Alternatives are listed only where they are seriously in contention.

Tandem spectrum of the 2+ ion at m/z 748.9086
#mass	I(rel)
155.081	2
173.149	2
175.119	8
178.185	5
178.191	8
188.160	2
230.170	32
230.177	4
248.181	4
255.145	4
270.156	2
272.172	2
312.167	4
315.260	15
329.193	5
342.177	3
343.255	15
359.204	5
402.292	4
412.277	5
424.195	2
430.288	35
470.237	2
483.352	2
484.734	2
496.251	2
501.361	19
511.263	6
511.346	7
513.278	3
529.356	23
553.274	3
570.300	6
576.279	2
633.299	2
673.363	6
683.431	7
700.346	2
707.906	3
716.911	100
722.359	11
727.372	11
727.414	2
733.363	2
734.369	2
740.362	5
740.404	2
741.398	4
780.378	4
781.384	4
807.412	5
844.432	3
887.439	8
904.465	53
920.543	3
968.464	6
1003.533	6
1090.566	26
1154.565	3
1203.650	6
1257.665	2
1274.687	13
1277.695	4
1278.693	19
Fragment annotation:
175.119,y1
272.172,y2
329.193,y3
513.278,y5
570.300,y6
968.464,y10
484.734,y10^2
1154.565,y12
343.255,b1
430.288,b2
529.356,b3
683.431,b5
255.145,y2-NH3
312.167,y3-NH3
496.251,y5-NH3
553.274,y6-NH3
807.412,y9-CH4SO
904.465,y10-CH4SO
1003.533,y11-CH4SO
1090.566,y12-CH4SO
412.277,b2-H2O
511.346,b3-H2O
920.543,b8-CH4SO
315.260,a1
402.292,a2
501.361,a3
716.911,p-CH4SO^2
230.170,tag ion
Assignment: (+229.16)-ISVPGPM(+15.99)GPSGPR (prob. 60%); alternatively (+229.16)-ISVPGP(+15.99)MGPSGPR (prob. 20%); alternatively (+229.16)-ISVP(+15.99)GPMGPSGPR (prob. 20%)
The doubt is over which residue is modified.
Observed mass: 1495.803 Da

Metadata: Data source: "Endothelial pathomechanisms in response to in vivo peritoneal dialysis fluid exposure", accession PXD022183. Derived from Homo sapiens. The digesting enzyme was trypsin. Tandem mass spectra were obtained on Q Exactive by means of HCD fragmentation.